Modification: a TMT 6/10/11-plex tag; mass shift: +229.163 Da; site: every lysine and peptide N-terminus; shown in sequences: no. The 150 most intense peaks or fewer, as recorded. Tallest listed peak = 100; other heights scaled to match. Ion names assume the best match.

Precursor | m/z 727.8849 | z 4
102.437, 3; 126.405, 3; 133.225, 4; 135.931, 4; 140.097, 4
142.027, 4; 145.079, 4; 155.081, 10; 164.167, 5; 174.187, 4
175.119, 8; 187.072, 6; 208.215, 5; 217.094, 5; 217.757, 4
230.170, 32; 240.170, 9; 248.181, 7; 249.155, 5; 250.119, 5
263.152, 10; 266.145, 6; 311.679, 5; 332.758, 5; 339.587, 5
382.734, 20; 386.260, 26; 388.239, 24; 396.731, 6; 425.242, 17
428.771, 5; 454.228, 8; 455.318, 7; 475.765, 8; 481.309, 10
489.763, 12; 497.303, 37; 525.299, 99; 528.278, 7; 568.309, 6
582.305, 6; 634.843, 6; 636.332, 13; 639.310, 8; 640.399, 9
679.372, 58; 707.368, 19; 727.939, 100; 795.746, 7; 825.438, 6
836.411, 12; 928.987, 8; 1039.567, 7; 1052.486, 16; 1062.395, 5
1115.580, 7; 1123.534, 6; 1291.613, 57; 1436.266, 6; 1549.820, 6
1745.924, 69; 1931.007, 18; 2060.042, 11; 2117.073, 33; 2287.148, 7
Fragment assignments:
| m/z | ion |
|---|---|
| 175.119 | y1 |
| 636.332 | y6 |
| 707.368 | y7 |
| 836.411 | y8 |
| 1052.486 | y10 |
| 1291.613 | y13 |
| 1745.924 | y15 |
| 1931.007 | y17 |
| 2060.042 | y18 |
| 2117.073 | y19 |
| 1115.580 | y20^2+ |
| 388.239 | b2 |
| 525.299 | b3 |
| 263.152 | b3^2+ |
| 311.679 | b4^2+ |
| 679.372 | b5 |
| 396.731 | b6^2+ |
| 425.242 | b7^2+ |
| 489.763 | b8^2+ |
| 582.305 | b10^2+ |
| 266.145 | y5-18^2+ |
| 928.987 | y16-17^2+ |
| 497.303 | a3 |
| 155.081 | internal PG |
| 187.072 | internal GE |
| 454.228 | internal PGIGE |
| 455.318 | internal PK |
| 640.399 | internal GQPK |
| 230.170 | tag ion |
Ranking: {"TGHPGIGEGQPKPAASEEASSTSVR": "99%"}
Mods: only the fixed ones
Monoisotopic mass: 2907.5092 Da
Error: +0.4 ppm
Intensity explained: 65%
Cleavages seen: 14 of 24
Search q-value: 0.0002

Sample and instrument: Source species: Canis lupus familiaris. Recorded for this sample: strain: MDCK-II. Digestion of the proteins employed trypsin. Spectra were acquired on Orbitrap Fusion Lumos.